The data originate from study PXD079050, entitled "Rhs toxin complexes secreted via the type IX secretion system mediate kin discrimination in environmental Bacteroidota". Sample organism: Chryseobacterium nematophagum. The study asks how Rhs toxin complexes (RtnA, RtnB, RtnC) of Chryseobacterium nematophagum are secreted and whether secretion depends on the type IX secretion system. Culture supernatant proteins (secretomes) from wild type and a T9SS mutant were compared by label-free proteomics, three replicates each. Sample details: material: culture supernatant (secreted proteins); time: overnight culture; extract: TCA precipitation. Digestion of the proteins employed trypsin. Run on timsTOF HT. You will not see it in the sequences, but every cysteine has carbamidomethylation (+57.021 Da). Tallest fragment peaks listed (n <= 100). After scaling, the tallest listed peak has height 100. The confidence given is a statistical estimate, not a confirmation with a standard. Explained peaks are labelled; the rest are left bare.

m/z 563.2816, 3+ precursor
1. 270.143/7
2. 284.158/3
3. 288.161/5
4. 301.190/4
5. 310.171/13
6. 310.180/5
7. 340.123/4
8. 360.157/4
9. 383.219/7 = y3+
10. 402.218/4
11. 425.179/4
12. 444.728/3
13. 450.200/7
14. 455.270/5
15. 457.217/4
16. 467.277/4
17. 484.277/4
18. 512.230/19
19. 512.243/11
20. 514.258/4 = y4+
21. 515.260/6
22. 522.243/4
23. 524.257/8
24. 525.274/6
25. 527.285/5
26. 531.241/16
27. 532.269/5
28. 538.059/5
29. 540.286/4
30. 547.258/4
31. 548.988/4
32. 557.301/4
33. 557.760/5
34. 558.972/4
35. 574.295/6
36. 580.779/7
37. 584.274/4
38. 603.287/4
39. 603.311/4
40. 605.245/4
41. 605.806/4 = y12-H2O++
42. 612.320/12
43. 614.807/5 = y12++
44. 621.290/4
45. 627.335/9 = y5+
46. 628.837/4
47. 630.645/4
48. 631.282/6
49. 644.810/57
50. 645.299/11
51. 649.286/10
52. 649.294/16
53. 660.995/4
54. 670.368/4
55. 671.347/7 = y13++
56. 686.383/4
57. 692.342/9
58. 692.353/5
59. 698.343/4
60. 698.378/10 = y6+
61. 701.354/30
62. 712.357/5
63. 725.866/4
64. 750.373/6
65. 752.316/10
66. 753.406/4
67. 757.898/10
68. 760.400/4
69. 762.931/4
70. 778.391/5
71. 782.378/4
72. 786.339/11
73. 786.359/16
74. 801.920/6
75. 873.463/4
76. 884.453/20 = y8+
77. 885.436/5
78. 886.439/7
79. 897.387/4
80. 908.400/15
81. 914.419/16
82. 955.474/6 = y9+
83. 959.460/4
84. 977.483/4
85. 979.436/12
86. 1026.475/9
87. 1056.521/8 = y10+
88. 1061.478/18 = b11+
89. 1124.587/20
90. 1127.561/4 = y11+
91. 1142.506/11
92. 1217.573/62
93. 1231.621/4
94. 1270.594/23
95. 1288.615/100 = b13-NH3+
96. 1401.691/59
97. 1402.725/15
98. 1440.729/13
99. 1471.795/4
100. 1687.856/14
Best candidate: SQMLTATAGEAIMAHR
Assignment confidence: 0.99
Competing matches: none close
Error: +2.8 ppm; Intensity explained: 21%; Bonds covered: 10 of 15; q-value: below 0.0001; Source protein: Large ribosomal subunit assembly factor BipA (typA, A0A3M7TIZ1); Location: 449-464; Taxon: Chryseobacterium nematophagum; Stretches of unproven order: S1-M3, G9-E10, A14-R16
Probably co-isolated: SSILAGVFQHHSDYK, 3+, precursor 563.62. Ions: y4+ at 512.230, y5+ at 649.294, y10+ at 1217.573, y12+ at 1401.691